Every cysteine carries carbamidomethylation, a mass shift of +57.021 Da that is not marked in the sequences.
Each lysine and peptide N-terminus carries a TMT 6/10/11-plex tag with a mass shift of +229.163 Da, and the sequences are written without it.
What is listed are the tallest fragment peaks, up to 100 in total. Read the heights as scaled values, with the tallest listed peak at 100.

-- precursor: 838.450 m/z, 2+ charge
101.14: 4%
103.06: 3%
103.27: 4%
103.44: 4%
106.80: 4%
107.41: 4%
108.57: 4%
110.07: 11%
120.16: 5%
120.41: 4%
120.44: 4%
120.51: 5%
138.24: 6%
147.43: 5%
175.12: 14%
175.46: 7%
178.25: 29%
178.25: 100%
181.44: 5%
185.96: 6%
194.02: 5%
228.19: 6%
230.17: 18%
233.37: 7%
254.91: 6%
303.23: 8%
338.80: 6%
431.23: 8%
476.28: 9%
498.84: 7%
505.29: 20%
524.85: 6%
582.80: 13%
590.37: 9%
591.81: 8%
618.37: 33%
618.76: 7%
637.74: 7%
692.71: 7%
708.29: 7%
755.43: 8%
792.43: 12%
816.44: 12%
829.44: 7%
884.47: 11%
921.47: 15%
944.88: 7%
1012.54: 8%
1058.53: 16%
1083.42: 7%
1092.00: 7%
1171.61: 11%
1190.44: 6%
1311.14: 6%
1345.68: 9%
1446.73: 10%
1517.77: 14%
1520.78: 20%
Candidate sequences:
1. TSSLHEQTSLSTR (99%)
Explained intensity: 37%
Cleavages seen: 8 of 12
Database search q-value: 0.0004
Source protein: Putative transcriptional regulator, PucR family (Dhaf_0789, B8FWW7)
Organism: Desulfitobacterium hafniense
Fragment annotation: [(110.07, "imm H"), (175.12, "y(1)+"), (230.17, "intact tag"), (303.23, "a(1)+"), (476.28, "y(4)+"), (505.29, "b(3)+"), (590.37, "a(4)+"), (591.81, "b(9)-H2O++"), (618.37, "b(4)+"), (755.43, "b(5)+"), (792.43, "y(7)+"), (829.44, "prec-H2O++"), (884.47, "b(6)+"), (921.47, "y(8)+"), (1012.54, "b(7)+"), (1058.53, "y(9)+"), (1171.61, "y(10)+"), (1345.68, "y(12)+")]

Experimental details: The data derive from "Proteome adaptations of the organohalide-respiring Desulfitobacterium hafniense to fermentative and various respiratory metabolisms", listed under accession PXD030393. Sample species: Desulfitobacterium hafniense DCB-2. Protease for the digest: trypsin. Note that the data were acquired on Orbitrap Fusion Lumos with HCD fragmentation.